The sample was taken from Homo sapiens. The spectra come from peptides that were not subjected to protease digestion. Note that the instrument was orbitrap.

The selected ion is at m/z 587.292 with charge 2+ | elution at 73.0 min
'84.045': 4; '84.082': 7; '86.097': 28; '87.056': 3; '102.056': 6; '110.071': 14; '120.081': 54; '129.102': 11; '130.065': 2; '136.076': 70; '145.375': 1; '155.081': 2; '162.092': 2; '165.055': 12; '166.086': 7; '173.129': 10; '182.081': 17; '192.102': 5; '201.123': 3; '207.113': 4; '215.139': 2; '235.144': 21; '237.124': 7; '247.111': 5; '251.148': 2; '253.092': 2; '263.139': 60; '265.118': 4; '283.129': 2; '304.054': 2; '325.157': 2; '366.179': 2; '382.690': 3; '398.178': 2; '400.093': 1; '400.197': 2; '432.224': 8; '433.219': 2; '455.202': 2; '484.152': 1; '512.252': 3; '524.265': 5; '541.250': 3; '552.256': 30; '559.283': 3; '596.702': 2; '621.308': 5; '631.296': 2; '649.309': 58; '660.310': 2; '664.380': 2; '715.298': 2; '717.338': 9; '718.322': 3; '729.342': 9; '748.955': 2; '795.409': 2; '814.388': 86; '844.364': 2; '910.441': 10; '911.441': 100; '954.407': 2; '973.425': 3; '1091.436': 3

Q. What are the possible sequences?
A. VYPPGPYHPF, 99%

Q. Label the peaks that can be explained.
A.
mz,ion
911.441,b8
814.388,y7
136.076,Y immonium
263.139,b2
649.309,internal PPGPYH
120.081,F immonium
552.256,internal PGPYH
235.144,a2
110.071,H immonium
717.338,y6
166.086,y1
512.252,internal PPGPY
660.310,y5
455.202,internal GPYH
155.081,internal PG
400.197,y3

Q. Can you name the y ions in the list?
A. y1, y3, y5, y6 and y7.

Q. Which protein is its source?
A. Neurosecretory protein VGF (VGF, O15240), residues 537 to 546.